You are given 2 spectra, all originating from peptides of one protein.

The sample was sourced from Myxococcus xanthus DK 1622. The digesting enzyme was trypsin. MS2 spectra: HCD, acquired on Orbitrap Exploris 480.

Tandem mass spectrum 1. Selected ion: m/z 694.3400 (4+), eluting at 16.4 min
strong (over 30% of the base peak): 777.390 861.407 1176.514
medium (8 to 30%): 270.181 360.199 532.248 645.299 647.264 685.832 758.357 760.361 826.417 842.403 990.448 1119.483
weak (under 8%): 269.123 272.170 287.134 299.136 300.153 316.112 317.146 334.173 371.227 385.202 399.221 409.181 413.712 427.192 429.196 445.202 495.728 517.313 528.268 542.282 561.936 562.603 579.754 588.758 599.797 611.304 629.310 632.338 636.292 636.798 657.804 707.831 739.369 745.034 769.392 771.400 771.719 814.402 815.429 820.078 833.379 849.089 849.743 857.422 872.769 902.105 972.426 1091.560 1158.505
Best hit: ASASQPPRPAQPATTDDSGLGHDAASLR 99%
Annotation:
* 269.123 = int. ASQ-H2O
* 287.134 = int. ASQ
* 299.136 = b4-H2O
* 317.146 = b4
* 385.202 = y7^2+
* 413.712 = y8^2+
* 427.192 = b5-H2O
* 445.202 = b5
* 517.313 = y5
* 542.282 = y11^2+
* 561.936 = y17^3+
* 599.797 = y12^2+
* 632.338 = y6
* 707.831 = y14^2+
* 745.034 = y22^3+
* 758.357 = y15^2+
* 769.392 = y7
* 777.390 = y23^3+
* 820.078 = y24^3+
* 826.417 = y8
* 842.403 = y17^2+
* 849.089 = y25^3+
* 872.769 = y26^3+
* 1091.560 = b11

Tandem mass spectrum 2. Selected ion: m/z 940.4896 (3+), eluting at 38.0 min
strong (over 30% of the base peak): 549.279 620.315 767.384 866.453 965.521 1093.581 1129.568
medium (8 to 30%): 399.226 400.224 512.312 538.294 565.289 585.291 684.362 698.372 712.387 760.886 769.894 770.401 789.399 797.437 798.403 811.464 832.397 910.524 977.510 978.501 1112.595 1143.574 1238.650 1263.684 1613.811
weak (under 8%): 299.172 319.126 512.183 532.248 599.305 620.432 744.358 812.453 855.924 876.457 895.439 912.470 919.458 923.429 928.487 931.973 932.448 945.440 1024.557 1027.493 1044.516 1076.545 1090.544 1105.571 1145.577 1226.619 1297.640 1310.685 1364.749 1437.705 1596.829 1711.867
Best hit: LIN(+0.98)GIAEVVNSDAGTTGLQVVFAPNYR 90%
Annotation:
* 299.172 = int. GLQ
* 399.226 = b4
* 512.312 = b5
* 532.248 = y4-NH3
* 549.279 = y4
* 620.315 = y5
* 712.387 = b7
* 767.384 = y6
* 797.437 = y15^2+
* 811.464 = b8
* 866.453 = y7
* 910.524 = b9
* 965.521 = y8
* 1024.557 = b10
* 1076.545 = y9-NH3
* 1093.581 = y9
* 1145.577 = y22-H2O^2+
* 1226.619 = b12
* 1263.684 = y11
* 1364.749 = y12
* 1437.705 = b15-H2O
* 1613.811 = b17

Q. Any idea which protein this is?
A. Alpha-1,4 glucan phosphorylase (glgP, Q1D055).

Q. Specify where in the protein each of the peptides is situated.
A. ASASQPPRPAQPATTDDSGLGHDAASLR (5-32), LINGIAEVVNSDAGTTGLQVVFAPNYR (623-649).

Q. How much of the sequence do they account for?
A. The peptides cover 55 of the 834 residues, i.e. 7%.